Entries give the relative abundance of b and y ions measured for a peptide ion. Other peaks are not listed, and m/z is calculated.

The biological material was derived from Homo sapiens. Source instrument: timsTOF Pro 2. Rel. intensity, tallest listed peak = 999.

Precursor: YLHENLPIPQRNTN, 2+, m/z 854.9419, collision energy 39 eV
- 414.214/302 "b3"
- 543.256/867 "b4"
- 657.299/792 "b5"
- 729.364/990 "y6"
- 770.383/698 "b6"
- 842.448/528 "y7"
- 867.436/509 "b7"
- 939.501/999 "y8"
- 980.520/716 "b8"
- 1052.585/773 "y9"
- 1166.628/716 "y10"
- 1295.670/942 "y11"
- 1475.775/386 "b12"

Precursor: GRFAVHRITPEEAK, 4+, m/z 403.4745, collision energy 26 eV
- 214.130/399 "b2"
- 218.150/193 "y2"
- 287.148/672 "y5 2+"
- 347.193/483 "y3"
- 361.198/714 "b3"
- 412.736/999 "b7 2+"
- 432.235/823 "b4"
- 469.278/290 "b8 2+"
- 476.235/529 "y4"
- 519.801/273 "b9 2+"
- 531.304/525 "b5"
- 540.793/609 "y9 2+"
- 568.328/672 "b10 2+"
- 573.288/520 "y5"
- 590.328/243 "y10 2+"
- 632.849/537 "b11 2+"
- 668.363/361 "b6"
- 674.336/231 "y6"
- 697.370/462 "b12 2+"
- 699.380/277 "y12 2+"
- 732.889/353 "b13 2+"
- 787.420/206 "y7"
- 943.521/42 "y8"
- 1038.596/365 "b9"

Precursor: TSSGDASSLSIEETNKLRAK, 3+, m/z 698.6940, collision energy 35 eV
- 218.150/140 "y2"
- 448.167/141 "b5"
- 487.335/166 "y4"
- 544.807/195 "y9 2+"
- 615.430/61 "y5"
- 644.865/209 "y11 2+"
- 701.407/172 "y12 2+"
- 729.473/155 "y6"
- 744.923/415 "y13 2+"
- 788.439/180 "y14 2+"
- 823.957/204 "y15 2+"
- 881.471/183 "y16 2+"
- 909.981/108 "y17 2+"
- 938.966/151 "b18 2+"
- 953.497/999 "y18 2+"
- 959.563/113 "y8"
- 974.485/123 "b19 2+"
- 997.013/143 "y19 2+"
- 1088.606/135 "y9"
- 1201.690/74 "y10"
- 1288.722/99 "y11"
- 1401.806/133 "y12"

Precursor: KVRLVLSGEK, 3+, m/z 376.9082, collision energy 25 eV
- 276.155/679 "y2"
- 333.177/723 "y3"
- 384.272/611 "b3"
- 420.209/977 "y4"
- 427.285/947 "b8 2+"
- 451.277/827 "y8 2+"
- 491.806/768 "b9 2+"
- 497.356/455 "b4"
- 500.811/917 "y9 2+"
- 533.293/790 "y5"
- 596.424/999 "b5"
- 709.508/455 "b6"
- 853.562/403 "b8"
- 901.547/910 "y8"